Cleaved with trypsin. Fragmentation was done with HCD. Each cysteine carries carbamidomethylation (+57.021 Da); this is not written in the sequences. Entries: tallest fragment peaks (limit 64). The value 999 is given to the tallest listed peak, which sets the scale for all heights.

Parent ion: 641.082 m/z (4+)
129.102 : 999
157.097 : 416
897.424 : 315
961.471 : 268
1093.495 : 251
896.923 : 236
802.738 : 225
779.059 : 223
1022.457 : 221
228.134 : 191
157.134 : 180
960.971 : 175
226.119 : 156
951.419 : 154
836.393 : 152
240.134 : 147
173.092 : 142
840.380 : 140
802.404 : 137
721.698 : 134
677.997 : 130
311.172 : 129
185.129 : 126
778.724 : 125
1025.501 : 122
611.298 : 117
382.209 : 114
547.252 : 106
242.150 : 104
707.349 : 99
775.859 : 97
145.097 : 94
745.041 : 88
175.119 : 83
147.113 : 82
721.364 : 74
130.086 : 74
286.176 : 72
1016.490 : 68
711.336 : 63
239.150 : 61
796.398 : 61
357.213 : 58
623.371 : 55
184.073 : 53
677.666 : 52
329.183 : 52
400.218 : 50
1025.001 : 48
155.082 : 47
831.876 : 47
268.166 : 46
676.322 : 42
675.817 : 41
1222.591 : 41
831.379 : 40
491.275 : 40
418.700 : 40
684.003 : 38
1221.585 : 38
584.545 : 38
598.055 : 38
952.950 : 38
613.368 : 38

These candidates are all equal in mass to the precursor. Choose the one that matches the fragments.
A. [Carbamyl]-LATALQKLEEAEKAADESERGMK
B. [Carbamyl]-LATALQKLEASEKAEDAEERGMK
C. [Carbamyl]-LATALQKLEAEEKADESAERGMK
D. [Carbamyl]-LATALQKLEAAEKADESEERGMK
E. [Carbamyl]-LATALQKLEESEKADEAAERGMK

A. Matches (b and y ions) = 26 for A, 15 for B, 21 for C, 17 for D and 16 for E.

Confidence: near certain, 99%
Peak assignments: {"a1": 129.102, "b1": 157.097, "y16(2+) isotope": 897.424, "y17(2+) isotope": 961.471, "y10": 1093.495, "y16(2+)": 896.923, "y22(3+) isotope": 802.738, "y21(3+) isotope": 779.059, "y9": 1022.457, "b2": 228.134, "internal AL-CO": 157.134, "y17(2+)": 960.971, "y8": 951.419, "y7": 836.393, "internal AT": 173.092, "y15(2+)": 840.380, "y22(3+)": 802.404, "y19(3+) isotope": 721.698, "b3-H2O": 311.172, "internal AL": 185.129, "y21(3+)": 778.724, "y11(2+)": 611.298, "b4-H2O": 382.209, "y10(2+)": 547.252, "internal LQ": 242.150, "y6": 707.349, "y14(2+)": 775.859, "internal AT-CO": 145.097, "y20(3+)": 745.041, "y1": 147.113, "y19(3+)": 721.364, "y1-NH3": 130.086, "internal TAL": 286.176, "y18-NH3(2+)": 1016.490, "y13(2+)": 711.336, "internal ATAL": 357.213, "b3": 329.183, "b4": 400.218, "y18(2+)": 1025.001, "internal AT-H2O": 155.082, "y15-H2O(2+) isotope": 831.876, "internal TAL-H2O": 268.166, "y12(2+) isotope": 676.322, "y12(2+)": 675.817, "y11 isotope": 1222.591, "y15-H2O(2+)": 831.379, "y4": 491.275, "y7(2+)": 418.700, "y11": 1221.585}